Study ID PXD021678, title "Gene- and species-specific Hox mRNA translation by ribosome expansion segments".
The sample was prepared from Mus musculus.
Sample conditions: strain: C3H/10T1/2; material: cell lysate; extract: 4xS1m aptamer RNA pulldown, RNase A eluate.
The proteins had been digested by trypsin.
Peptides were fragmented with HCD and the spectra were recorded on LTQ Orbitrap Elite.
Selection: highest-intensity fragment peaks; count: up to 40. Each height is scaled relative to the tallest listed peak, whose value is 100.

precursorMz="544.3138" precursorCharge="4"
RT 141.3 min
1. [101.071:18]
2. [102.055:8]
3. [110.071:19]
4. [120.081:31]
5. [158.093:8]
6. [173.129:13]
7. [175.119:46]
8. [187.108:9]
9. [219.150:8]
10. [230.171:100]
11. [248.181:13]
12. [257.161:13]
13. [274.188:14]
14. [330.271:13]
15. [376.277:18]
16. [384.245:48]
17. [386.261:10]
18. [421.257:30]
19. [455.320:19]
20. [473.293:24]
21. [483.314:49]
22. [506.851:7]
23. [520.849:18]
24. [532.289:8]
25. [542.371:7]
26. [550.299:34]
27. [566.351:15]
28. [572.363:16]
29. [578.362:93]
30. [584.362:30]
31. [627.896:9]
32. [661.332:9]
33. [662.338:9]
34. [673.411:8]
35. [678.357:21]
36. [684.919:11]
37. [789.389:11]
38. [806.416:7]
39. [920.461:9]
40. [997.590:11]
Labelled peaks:
y1 +R	175.12
y2 +V	274.19
y3 +F	421.26
y4 +E	550.30
y5 +Q	678.36
y6 +Q	806.42
y7 +N	920.46
b2 +(tmt)-PG	384.25
b3 +V	483.31
b4 +T	584.36
b6++ +VK(tmt)	520.85
b7++ +D	578.36
b8++ +V	627.90
b9++ +N	684.92
y1-NH3	158.09
y2-NH3	257.16
y4-H2O	532.29
y5-NH3	661.33
y6-NH3	789.39
b4-H2O	566.35
a3	455.32
internal-K(tmt)D	473.29
internal-VK(tmt)D	572.36
internal-TVK(tmt)D	673.41
Imm-Q	101.07
Imm-E	102.06
Imm-F	120.08
whole tag	230.17
Ranking:
#1 (tmt)-PGVTVK(tmt)DVNQQEFVR (0.99)
Modified residues: a TMT 6/10/11-plex tag on the N-terminus and a TMT 6/10/11-plex tag on K6 | Precursor error: -0.0 ppm | Share of listed intensity explained: 84% | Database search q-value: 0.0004 | From protein: Small ribosomal subunit protein eS19 (Rps19, Q9CZX8) | Position in protein: 2-16 | Taxon: Mus musculus | Residues the ladder does not order: P1-G2, V5-K6